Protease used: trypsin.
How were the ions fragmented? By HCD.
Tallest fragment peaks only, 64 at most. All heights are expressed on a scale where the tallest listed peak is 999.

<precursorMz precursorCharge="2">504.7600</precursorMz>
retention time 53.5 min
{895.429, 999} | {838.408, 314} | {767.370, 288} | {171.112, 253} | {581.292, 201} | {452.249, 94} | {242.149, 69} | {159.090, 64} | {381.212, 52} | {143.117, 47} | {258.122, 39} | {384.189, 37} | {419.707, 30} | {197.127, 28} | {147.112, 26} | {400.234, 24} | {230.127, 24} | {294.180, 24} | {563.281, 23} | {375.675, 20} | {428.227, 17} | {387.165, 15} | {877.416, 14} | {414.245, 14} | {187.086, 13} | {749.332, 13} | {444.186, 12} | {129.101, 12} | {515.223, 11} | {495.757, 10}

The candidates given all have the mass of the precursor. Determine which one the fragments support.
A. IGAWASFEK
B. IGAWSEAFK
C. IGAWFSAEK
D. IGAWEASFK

Candidate D. Matching b and y ions: 10 for A, 11 for B, 10 for C and 13 for D.

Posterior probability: 0.99
Fragment ions:
895.429: y8
838.408: y7
767.370: y6
171.112: b2
581.292: y5
452.249: y4
242.149: b3
159.090: imm. W
381.212: y3
143.117: a2
258.122: AW internal
384.189: y6(2+)
419.707: y7(2+)
147.112: y1
400.234: a4
230.127: AW-CO internal
294.180: y2
563.281: y5-H2O
375.675: y6-NH3(2+)
428.227: b4
387.165: AWE internal
877.416: y8-H2O
444.186: GAWE internal
129.101: y1-H2O
495.757: prec-H2O(2+)